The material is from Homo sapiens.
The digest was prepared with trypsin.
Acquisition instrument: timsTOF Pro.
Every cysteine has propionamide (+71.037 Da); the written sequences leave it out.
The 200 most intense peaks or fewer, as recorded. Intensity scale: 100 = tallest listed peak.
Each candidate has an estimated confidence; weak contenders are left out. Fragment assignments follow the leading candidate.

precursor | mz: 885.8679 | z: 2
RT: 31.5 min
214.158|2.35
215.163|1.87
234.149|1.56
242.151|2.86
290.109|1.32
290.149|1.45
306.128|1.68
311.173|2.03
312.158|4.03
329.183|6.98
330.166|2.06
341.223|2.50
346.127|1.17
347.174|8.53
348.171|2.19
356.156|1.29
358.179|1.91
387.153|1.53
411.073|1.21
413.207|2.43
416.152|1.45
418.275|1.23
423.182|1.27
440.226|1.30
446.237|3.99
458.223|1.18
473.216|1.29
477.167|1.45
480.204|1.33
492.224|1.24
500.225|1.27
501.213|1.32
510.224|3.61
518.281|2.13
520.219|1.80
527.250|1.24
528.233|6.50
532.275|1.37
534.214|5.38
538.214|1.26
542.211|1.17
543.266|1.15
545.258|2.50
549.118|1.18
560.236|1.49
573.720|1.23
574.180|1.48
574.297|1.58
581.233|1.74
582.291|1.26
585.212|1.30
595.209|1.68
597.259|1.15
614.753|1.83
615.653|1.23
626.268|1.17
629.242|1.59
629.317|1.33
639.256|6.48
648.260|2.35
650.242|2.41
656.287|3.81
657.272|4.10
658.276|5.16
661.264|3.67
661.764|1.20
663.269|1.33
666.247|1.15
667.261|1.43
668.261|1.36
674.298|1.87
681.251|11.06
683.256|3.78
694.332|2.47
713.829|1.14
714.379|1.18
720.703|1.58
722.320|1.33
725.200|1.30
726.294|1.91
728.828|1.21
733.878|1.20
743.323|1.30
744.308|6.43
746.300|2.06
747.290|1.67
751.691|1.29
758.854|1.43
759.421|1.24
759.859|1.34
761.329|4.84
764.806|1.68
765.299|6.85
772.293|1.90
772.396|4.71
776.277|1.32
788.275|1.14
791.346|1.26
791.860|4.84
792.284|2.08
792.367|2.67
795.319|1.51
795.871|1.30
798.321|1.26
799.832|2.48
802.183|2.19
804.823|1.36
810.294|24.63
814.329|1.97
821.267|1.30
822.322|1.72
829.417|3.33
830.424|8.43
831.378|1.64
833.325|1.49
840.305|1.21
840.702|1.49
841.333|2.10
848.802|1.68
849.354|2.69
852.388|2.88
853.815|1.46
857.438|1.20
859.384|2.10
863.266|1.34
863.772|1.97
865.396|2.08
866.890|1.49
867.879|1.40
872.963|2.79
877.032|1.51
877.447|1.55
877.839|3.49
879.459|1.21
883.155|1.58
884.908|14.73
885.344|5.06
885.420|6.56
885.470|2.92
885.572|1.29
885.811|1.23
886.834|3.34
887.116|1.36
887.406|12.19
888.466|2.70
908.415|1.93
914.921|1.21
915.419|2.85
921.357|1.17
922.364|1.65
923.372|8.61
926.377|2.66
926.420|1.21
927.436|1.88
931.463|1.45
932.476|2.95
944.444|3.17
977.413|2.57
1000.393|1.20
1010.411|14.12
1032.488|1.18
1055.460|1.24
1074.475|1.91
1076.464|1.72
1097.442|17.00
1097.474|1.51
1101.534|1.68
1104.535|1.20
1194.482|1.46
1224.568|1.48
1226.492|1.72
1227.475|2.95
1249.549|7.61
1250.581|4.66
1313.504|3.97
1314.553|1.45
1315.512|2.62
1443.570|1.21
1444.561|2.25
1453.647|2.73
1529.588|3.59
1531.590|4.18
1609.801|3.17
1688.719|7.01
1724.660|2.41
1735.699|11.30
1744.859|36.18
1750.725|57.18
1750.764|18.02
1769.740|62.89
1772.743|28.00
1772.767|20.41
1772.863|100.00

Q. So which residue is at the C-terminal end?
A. R (arginine).

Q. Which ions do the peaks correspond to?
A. 534.214 y4, 681.251 y5, 810.294 y6, 923.372 y7, 1010.411 y8, 1097.442 y9, 1226.492 y10, 1313.504 y11, 657.272 y11^2, 1529.588 y13, 765.299 y13^2, 242.151 b2, 329.183 b3, 458.223 b4, 545.258 b5, 674.298 b6, 761.329 b7, 746.300 y6-CH4SO, 792.284 y6-H2O, 859.384 y7-CH4SO, 648.260 y11-H2O^2, 311.173 b3-H2O, 312.158 b3-NH3, 527.250 b5-H2O, 528.233 b5-NH3, 656.287 b6-H2O, 743.323 b7-H2O, 744.308 b7-NH3, 214.158 a2, 330.166 int. LSE, 346.127 int. ESE

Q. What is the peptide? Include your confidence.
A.
1. QLSESESSLEM(ox)DDER (confidence 0.99)

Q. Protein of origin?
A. Coiled-coil domain-containing protein 6 (CCDC6, Q16204), residues 321 to 335.

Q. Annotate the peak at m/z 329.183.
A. That peak, m/z 329.183, is b3: the first 3 residues (QLS), charge 1+.

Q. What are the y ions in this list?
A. y4, y5, y6, y7, y8, y9, y10, y11 and y13.